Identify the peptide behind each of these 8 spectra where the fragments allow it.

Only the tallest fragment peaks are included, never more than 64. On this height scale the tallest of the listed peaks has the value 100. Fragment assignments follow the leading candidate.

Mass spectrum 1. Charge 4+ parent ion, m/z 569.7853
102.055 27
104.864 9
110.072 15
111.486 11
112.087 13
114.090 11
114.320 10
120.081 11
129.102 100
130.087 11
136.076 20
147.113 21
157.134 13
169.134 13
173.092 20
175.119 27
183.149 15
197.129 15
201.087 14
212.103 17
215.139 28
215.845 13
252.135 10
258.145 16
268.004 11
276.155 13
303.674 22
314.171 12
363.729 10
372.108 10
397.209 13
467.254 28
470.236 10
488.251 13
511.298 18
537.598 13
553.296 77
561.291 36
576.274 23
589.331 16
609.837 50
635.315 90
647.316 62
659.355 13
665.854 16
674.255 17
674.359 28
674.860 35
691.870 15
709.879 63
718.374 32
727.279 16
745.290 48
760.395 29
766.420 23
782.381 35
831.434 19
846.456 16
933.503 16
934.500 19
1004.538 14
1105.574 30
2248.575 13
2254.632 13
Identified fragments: imm. E (102.055), y1-H2O (129.102), y1-NH3 (130.087), imm. Y (136.076), y1 (147.113), internal-TA (173.092), internal-IT-H2O (197.129), internal-AE (201.087), internal-IT (215.139), y2-H2O (258.145), y2 (276.155), internal-LAE (314.171), y8^2 (467.254), y10^2 (553.296), b6-H3PO4 (576.274), y5 (589.331), y11^2 (609.837), b7-H3PO4 (647.316), b6 (674.255), y12^2 (674.359), y12^2 M+1 (674.860), y13^2 (709.879), y6 (718.374), b7-H2O (727.279), b7 (745.290), b8-H3PO4 (760.395), y14^2 (766.420), b9-H3PO4 (831.434), y8 (933.503), y9 (1004.538)
Best hit: KTGS(ph)YGALAEITASKEGQKEK
Reliability: 60%
Other contenders: KT(ph)GSYGALAEITASKEGQKEK (prob. 40%)

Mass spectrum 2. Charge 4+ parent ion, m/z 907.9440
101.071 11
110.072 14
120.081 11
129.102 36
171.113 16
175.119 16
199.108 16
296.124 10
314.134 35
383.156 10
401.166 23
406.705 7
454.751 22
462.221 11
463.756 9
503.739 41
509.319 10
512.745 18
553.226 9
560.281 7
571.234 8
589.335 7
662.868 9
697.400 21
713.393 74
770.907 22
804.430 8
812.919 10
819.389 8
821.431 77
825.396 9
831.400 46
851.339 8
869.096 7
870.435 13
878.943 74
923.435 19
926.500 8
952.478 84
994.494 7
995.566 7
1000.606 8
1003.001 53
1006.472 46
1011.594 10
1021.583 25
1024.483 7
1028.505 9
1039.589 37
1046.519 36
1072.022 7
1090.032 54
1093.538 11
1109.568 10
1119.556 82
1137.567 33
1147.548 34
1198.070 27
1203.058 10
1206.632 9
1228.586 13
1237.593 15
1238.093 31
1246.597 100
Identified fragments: imm. Q (101.071), imm. F (120.081), internal-GL (171.113), y1 (175.119), internal-PT (199.108), internal-PTD-H2O (296.124), internal-PTD (314.134), internal-PTDS (401.166), b8^2 (462.221), b9-H3PO4^2 (463.756), b9-H2O^2 (503.739), y9^2 (509.319), b9^2 (512.745), b10-H2O^2 (560.281), y10^2 (589.335), y11^2 (662.868), b7-H3PO4 (697.400), y12^2 (713.393), y13^2 (770.907), y14-NH3^2 (812.919), y14^2 (821.431), y22^3 (831.400), y23^3 (869.096), y15-NH3^2 (870.435), y15^2 (878.943), b8 (923.435), b9-H3PO4 (926.500), y16^2 (952.478), y9-NH3 (1000.606), y17^2 (1003.001), b9-H2O (1006.472), b9 (1024.483), b10-H3PO4 (1039.589), y18^2 (1046.519), y19^2 (1090.032), a10 (1109.568), b10-H2O (1119.556), b10 (1137.567), y20^2 (1147.548), y21^2 (1198.070), y22-H2O^2 (1237.593), y22-NH3^2 (1238.093), y22^2 (1246.597)
Best hit: T(ph)GLSRSLQTLPTDSSTFDTDTFC(cam)PPRPKPVAR
Reliability: 55%
Other contenders: TGLS(ph)RSLQTLPTDSSTFDTDTFC(cam)PPRPKPVAR (prob. 25%); TGLSRS(ph)LQTLPTDSSTFDTDTFC(cam)PPRPKPVAR (prob. 20%)

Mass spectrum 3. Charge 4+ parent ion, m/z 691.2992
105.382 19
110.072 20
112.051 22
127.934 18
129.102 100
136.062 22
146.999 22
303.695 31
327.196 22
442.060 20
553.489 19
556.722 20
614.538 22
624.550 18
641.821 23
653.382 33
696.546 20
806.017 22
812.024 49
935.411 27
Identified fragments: none
Best hit: unassigned

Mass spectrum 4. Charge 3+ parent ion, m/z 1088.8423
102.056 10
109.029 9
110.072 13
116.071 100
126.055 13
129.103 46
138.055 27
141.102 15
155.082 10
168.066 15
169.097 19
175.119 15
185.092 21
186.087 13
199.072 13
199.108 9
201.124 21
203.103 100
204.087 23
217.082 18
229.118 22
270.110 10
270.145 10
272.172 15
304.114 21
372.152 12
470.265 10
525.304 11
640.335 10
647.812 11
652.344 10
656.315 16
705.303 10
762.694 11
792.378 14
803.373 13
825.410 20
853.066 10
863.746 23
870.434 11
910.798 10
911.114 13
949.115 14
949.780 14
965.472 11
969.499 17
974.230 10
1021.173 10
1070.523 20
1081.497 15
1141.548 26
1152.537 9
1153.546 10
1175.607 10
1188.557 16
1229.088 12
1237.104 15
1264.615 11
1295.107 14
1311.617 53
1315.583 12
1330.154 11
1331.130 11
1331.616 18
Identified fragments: none
Best hit: unassigned

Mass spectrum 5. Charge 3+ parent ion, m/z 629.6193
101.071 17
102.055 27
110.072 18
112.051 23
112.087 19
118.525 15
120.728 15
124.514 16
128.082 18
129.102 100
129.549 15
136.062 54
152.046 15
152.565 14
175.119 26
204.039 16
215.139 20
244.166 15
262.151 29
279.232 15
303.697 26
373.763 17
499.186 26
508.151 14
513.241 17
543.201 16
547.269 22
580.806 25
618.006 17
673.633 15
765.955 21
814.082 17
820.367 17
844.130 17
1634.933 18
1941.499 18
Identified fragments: none
Best hit: none found

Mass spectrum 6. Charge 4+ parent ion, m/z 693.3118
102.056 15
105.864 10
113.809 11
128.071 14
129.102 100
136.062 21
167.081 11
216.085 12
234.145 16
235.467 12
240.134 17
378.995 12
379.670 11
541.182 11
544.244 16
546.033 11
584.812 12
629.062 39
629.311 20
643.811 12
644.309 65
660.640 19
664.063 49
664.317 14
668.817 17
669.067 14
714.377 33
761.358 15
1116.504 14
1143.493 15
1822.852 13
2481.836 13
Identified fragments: none
Best hit: no reliable match

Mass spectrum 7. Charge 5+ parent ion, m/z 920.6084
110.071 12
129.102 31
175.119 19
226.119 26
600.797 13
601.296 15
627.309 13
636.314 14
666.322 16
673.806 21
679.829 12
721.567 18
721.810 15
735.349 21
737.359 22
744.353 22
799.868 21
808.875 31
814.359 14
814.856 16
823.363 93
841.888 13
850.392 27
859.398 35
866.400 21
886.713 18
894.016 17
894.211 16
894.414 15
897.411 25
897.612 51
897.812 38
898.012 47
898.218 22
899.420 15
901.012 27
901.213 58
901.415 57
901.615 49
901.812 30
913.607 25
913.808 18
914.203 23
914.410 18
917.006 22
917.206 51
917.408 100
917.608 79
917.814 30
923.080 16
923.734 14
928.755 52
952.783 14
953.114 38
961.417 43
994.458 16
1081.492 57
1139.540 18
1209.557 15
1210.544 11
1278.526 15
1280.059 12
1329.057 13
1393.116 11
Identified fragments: none
Best hit: unidentified

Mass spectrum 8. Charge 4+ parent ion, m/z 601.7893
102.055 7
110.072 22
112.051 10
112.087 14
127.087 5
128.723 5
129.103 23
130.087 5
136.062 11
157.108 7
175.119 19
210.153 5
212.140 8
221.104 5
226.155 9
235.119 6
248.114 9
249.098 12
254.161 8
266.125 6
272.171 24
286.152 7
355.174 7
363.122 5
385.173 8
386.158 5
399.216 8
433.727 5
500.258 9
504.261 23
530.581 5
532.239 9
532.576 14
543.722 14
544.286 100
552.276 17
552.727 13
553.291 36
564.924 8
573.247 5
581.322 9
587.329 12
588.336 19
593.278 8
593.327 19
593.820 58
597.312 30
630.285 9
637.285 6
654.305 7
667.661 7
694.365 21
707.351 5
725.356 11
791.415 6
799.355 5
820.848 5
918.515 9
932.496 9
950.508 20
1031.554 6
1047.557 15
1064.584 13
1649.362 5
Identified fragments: none
Best hit: none found

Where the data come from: Sampled organism(s): Homo sapiens. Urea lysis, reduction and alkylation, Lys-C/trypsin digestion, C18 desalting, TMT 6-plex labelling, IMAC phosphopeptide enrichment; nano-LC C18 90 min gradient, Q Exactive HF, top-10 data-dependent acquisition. MS used: Q Exactive HF.